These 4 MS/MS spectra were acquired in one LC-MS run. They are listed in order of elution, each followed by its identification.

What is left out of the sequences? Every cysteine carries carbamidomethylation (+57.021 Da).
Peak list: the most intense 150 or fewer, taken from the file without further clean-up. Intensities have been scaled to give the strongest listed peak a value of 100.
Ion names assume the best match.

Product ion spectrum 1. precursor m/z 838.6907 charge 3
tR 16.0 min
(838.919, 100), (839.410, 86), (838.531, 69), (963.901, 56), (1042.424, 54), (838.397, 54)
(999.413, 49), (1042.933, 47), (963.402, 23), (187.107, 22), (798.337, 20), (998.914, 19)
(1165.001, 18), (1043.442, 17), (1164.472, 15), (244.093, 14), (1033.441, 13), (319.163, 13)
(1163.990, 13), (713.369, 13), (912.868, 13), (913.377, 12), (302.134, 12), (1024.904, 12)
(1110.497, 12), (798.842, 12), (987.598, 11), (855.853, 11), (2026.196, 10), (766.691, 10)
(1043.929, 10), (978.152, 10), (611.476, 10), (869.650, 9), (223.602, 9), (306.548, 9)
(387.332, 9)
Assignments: 1110.497 -> y10, 798.337 -> y14^2+, 855.853 -> y15^2+ +D, 912.868 -> y16^2+ +N, 963.402 -> y17^2+ +T, 998.914 -> y18^2+ +A, 1042.424 -> y19^2+ +S, 1163.990 -> y21^2+ +DQ, 187.107 -> b2 +SV, 302.134 -> b3 +D, 1033.441 -> y19-H2O^2+, 244.093 -> internal DQ, 798.842 -> y14^2+ 13C, 913.377 -> y16^2+ 13C, 963.901 -> y17^2+ 13C, 999.413 -> y18^2+ 13C, 1042.933 -> y19^2+ 13C, 1043.442 -> y19^2+ 13C2
Best match: SVDQSATNDGQYHADNSGNYNQK as its M+1 isotope
Probability correct: 0.90
Other possibilities: none
Calculated monoisotopic mass: 2512.0487 Da
Species: Psylliodes chrysocephalus

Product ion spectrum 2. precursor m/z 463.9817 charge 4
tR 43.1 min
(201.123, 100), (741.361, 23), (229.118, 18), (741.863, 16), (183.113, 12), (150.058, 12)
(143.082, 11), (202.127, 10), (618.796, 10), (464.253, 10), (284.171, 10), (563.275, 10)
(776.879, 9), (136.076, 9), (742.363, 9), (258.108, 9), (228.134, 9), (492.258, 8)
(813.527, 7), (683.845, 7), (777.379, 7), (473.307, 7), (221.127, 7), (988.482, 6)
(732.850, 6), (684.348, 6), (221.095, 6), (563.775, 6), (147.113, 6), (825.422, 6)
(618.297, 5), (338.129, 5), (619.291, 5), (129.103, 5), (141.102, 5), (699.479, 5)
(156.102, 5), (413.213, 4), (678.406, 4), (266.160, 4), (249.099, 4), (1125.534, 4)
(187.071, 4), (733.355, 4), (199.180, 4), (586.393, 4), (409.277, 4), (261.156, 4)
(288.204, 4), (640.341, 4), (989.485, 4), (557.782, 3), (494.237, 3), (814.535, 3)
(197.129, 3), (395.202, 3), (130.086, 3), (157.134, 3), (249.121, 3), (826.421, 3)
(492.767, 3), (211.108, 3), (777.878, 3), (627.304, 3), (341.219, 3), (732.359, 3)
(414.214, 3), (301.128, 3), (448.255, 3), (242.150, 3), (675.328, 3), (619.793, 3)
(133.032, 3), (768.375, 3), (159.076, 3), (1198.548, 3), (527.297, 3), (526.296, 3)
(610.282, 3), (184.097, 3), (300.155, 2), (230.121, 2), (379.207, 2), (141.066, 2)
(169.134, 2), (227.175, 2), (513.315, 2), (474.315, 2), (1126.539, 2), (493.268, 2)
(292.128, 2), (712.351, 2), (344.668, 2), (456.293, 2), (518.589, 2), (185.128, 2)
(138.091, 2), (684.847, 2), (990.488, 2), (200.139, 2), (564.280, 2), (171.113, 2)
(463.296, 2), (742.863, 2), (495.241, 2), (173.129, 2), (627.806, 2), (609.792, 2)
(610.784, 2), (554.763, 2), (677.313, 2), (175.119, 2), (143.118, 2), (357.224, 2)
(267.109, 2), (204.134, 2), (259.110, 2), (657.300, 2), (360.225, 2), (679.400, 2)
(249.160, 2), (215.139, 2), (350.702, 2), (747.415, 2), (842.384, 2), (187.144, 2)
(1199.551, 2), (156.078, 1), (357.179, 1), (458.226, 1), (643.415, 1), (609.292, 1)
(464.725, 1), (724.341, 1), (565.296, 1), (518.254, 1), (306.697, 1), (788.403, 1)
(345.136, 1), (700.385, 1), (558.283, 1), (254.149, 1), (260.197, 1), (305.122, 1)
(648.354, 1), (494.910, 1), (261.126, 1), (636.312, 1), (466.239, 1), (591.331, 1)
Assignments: 147.113 -> y1 +K, 284.171 -> y2 +H, 413.213 -> y3 +E, 526.296 -> y4 +L, 640.341 -> y5 +N, 825.422 -> y7 +GQ, 988.482 -> y8 +Y, 1125.534 -> y9 +H, 563.275 -> y9^2+, 627.304 -> y10^2+ +Q, 683.845 -> y11^2+ +I, 741.361 -> y12^2+ +D, 776.879 -> y13^2+ +A, 518.254 -> y13^3+, 229.118 -> b2 +DL, 300.155 -> b3 +A, 129.103 -> y1-H2O, 130.086 -> y1-NH3, 266.160 -> y2-H2O, 395.202 -> y3-H2O, 554.763 -> y9-NH3^2+, 618.297 -> y10-H2O^2+, 618.796 -> y10-NH3^2+, 675.328 -> y11-NH3^2+, 732.359 -> y12-H2O^2+, 732.850 -> y12-NH3^2+, 211.108 -> b2-H2O, 201.123 -> a2, 143.082 -> internal AA, 157.134 -> internal LA-CO, 159.076 -> internal AD-CO, 185.128 -> internal LA, 187.071 -> internal AD, 200.139 -> internal NL-CO, 228.134 -> internal NL, 242.150 -> internal IQ, 249.099 -> internal EH-H2O, 258.108 -> internal AAD, 267.109 -> internal EH, 301.128 -> internal HY, 357.179 -> internal DIQ, 379.207 -> internal IQH, 494.237 -> internal DIQH, 136.076 -> imm. Y, 202.127 -> a2 13C, 230.121 -> b2 13C, 259.110 -> internal AAD 13C, 495.241 -> internal DIQH 13C, 518.589 -> y13^3+ 13C, 527.297 -> y4 13C, 563.775 -> y9^2+ 13C, 564.280 -> y9^2+ 13C2, 627.806 -> y10^2+ 13C, 684.348 -> y11^2+ 13C, 684.847 -> y11^2+ 13C2, 733.355 -> y12-NH3^2+ 13C, 741.863 -> y12^2+ 13C, 742.363 -> y12^2+ 13C2, 742.863 -> y12^2+ 13C3, 777.379 -> y13^2+ 13C, 777.878 -> y13^2+ 13C2, 826.421 -> y7 13C, 989.485 -> y8 13C, 990.488 -> y8 13C2, 1126.539 -> y9 13C
Best match: DLAADIQHYGQNLEHK as its M+1 isotope
Probability correct: 0.99
Other possibilities: none
Calculated monoisotopic mass: 1850.8911 Da
Species: Psylliodes chrysocephalus

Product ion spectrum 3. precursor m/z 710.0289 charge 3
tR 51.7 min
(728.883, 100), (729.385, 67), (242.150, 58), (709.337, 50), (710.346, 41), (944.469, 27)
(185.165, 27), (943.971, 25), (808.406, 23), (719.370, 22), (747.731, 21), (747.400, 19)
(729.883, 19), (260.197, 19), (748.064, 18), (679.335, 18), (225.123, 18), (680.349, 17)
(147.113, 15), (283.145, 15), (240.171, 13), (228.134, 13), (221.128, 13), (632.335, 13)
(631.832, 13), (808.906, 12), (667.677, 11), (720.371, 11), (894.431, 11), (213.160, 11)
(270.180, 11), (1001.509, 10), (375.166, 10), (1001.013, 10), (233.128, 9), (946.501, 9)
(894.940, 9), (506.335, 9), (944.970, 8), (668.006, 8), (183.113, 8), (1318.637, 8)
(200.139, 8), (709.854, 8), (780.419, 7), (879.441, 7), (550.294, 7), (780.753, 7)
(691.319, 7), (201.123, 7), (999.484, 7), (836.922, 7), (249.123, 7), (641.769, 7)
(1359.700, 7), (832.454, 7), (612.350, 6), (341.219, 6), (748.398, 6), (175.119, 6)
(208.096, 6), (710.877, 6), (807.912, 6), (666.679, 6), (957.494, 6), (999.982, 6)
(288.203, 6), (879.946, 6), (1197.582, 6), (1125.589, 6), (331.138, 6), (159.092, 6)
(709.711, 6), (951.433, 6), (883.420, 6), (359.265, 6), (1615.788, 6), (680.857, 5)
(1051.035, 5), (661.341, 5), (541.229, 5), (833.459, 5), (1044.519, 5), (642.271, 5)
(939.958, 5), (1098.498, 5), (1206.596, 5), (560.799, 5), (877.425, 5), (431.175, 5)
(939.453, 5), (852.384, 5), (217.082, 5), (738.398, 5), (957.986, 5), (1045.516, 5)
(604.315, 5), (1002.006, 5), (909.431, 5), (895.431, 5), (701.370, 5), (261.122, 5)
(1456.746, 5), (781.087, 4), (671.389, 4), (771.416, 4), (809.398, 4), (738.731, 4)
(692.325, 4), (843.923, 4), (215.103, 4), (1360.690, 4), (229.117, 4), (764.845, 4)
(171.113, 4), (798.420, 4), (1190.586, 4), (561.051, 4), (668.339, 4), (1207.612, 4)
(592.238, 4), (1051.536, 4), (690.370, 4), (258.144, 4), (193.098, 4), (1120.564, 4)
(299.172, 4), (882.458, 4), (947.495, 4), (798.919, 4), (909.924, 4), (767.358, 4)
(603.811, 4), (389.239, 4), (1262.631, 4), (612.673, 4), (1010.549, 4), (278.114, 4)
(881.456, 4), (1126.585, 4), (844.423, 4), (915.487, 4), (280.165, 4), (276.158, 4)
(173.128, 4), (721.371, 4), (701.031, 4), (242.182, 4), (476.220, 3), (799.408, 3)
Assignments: 147.113 -> y1 +K, 260.197 -> y2 +L, 359.265 -> y3 +V, 506.335 -> y4 +F, 1010.549 -> y8, 1125.589 -> y9 +D, 1262.631 -> y10 +H, 631.832 -> y10^2+, 1359.700 -> y11 +P, 680.349 -> y11^2+, 1456.746 -> y12 +P, 728.883 -> y12^2+, 836.922 -> y14^2+ +TD, 894.431 -> y15^2+ +D, 943.971 -> y16^2+ +V, 242.150 -> b2 +LQ, 341.219 -> b3 +V, 999.484 -> y17-NH3^2+, 225.123 -> b2-NH3, 431.175 -> internal VDTD, 632.335 -> y10^2+ 13C, 729.385 -> y12^2+ 13C, 729.883 -> y12^2+ 13C2, 894.940 -> y15^2+ 13C, 944.469 -> y16^2+ 13C, 944.970 -> y16^2+ 13C2, 999.982 -> y17-NH3^2+ 13C, 1126.585 -> y9 13C
Best match: LQVDTDPPHDYNQVFVLK
Probability correct: 0.99
Other possibilities: none
Calculated monoisotopic mass: 2127.0637 Da
Species: Psylliodes chrysocephalus

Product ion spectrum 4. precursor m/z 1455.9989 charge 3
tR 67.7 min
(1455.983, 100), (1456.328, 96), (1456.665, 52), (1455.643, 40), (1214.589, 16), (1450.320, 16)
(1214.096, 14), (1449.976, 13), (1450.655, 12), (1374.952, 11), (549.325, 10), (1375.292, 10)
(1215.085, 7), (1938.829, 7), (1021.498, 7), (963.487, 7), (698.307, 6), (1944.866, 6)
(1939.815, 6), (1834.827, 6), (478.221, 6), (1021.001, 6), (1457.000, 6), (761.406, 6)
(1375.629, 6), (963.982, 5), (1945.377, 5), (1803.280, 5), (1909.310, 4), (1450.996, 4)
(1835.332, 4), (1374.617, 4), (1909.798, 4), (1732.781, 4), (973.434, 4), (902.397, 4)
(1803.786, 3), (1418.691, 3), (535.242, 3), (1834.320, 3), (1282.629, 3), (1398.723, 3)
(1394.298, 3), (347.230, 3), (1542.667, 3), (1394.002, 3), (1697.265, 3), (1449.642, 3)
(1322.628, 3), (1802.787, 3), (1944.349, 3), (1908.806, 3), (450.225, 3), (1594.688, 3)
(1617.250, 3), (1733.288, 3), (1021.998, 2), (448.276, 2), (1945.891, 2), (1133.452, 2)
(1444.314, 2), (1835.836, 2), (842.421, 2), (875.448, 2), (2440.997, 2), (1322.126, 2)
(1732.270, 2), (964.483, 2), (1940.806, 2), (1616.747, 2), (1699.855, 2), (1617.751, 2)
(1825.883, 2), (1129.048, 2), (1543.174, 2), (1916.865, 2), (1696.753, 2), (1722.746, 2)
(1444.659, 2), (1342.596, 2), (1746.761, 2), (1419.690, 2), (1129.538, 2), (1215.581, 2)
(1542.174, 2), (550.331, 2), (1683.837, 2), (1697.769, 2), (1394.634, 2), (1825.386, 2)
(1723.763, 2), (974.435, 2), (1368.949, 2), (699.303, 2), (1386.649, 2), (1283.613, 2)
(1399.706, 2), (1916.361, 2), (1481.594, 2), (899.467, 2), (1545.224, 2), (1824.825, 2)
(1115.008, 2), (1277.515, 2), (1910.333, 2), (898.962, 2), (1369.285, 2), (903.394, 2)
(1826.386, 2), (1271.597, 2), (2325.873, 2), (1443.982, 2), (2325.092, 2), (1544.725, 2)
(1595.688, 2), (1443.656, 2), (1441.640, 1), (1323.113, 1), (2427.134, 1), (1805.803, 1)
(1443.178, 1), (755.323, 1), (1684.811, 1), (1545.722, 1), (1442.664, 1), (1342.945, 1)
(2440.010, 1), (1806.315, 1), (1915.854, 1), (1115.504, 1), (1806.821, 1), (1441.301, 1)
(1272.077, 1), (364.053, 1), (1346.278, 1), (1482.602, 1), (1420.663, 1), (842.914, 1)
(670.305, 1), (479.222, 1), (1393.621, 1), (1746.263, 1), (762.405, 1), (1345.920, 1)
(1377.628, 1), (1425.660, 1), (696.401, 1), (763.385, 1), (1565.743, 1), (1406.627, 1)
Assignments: 347.230 -> y3 +SIK, 448.276 -> y4 +T, 549.325 -> y5 +T, 761.406 -> y7 +PD, 875.448 -> y8 +N, 1282.629 -> y11 +PFY, 763.385 -> y13^2+ +SR, 1683.837 -> y15 +SA, 842.421 -> y15^2+, 898.962 -> y16^2+ +I, 963.487 -> y17^2+ +E, 1021.001 -> y18^2+ +D, 1129.048 -> y20^2+ +TD, 2427.134 -> y22 +GL, 1214.096 -> y22^2+, 1271.597 -> y23^2+ +D, 1322.126 -> y24^2+ +T, 1544.725 -> y28^2+, 1616.747 -> y30^2+ +GS, 1696.753 -> y31^2+ +C, 1732.270 -> y32^2+ +A, 1805.803 -> y33^2+ +F, 1834.320 -> y34^2+ +G, 1915.854 -> y35^2+ +Y, 1944.349 -> y36^2+ +G, 478.221 -> b4, 535.242 -> b5 +G, 698.307 -> b6 +Y, 755.323 -> b7 +G, 902.397 -> b8 +F, 973.434 -> b9 +A, 1133.452 -> b10 +C, 1277.515 -> b12 +GS, 1481.594 -> b14 +GF, 1594.688 -> b15 +L, 1722.746 -> b16 +Q, 1938.829 -> b18 +TD, 2440.010 -> b23, 1542.174 -> b29^2+, 1802.787 -> b33^2+, 1908.806 -> b35^2+ +PD, 1377.628 -> y25-NH3^2+, 450.225 -> a4, 670.305 -> a6, 1449.642 -> precursor-H2O^3+, 1449.976 -> precursor-NH3^3+, 479.222 -> b4 13C, 550.331 -> y5 13C, 762.405 -> y7 13C, 899.467 -> y16^2+ 13C, 903.394 -> b8 13C, 963.982 -> y17^2+ 13C, 964.483 -> y17^2+ 13C2, 974.435 -> b9 13C, 1021.498 -> y18^2+ 13C, 1021.998 -> y18^2+ 13C2, 1214.589 -> y22^2+ 13C, 1215.085 -> y22^2+ 13C2, 1215.581 -> y22^2+ 13C3, 1322.628 -> y24^2+ 13C, 1450.320 -> precursor-NH3^3+ 13C, 1450.655 -> precursor-NH3^3+ 13C2, 1450.996 -> precursor-NH3^3+ 13C3, 1482.602 -> b14 13C, 1542.667 -> b29^2+ 13C, 1543.174 -> b29^2+ 13C2, 1545.224 -> y28^2+ 13C, 1545.722 -> y28^2+ 13C2, 1595.688 -> b15 13C, 1617.250 -> y30^2+ 13C, 1617.751 -> y30^2+ 13C2, 1697.265 -> y31^2+ 13C, 1697.769 -> y31^2+ 13C2, 1723.763 -> b16 13C, 1732.781 -> y32^2+ 13C, 1733.288 -> y32^2+ 13C2, 1803.280 -> b33^2+ 13C, 1803.786 -> b33^2+ 13C2, 1806.315 -> y33^2+ 13C, 1806.821 -> y33^2+ 13C2, 1834.827 -> y34^2+ 13C, 1835.332 -> y34^2+ 13C2, 1835.836 -> y34^2+ 13C3, 1909.310 -> b35^2+ 13C, 1909.798 -> b35^2+ 13C2, 1916.361 -> y35^2+ 13C, 1916.865 -> y35^2+ 13C2, 1944.866 -> y36^2+ 13C, 1945.377 -> y36^2+ 13C2, 1945.891 -> y36^2+ 13C3, 2440.997 -> b23 13C
Best match: WGPHGYGFACGSGFLQTDGLTDDEISASRPFYNPDTTSIK as its M+1 isotope
Probability correct: 0.90
Other possibilities: GWPHGYGFACGSGFLQTDGLTDDEISASRPFYNPDTTSIK as its M+1 isotope (confidence 0.10)
The peaks leave doubt about the order of one residue pair.
Calculated monoisotopic mass: 4363.9757 Da
Species: Psylliodes chrysocephalus

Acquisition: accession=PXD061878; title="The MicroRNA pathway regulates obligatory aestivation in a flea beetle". The sample material stems from Psylliodes chrysocephalus. Whole bodies of four females pooled, urea/thiourea extraction, chloroform/methanol precipitation, trypsin digestion in RapiGest, C18 StageTip cleanup; nano-LC reversed phase on Q Exactive HF, data-dependent top-10 HCD, label-free quantification in MaxQuant. The sample: material: whole body, adult females (pool of 4). Peptides were generated by digestion with trypsin. The method of fragmentation was HCD.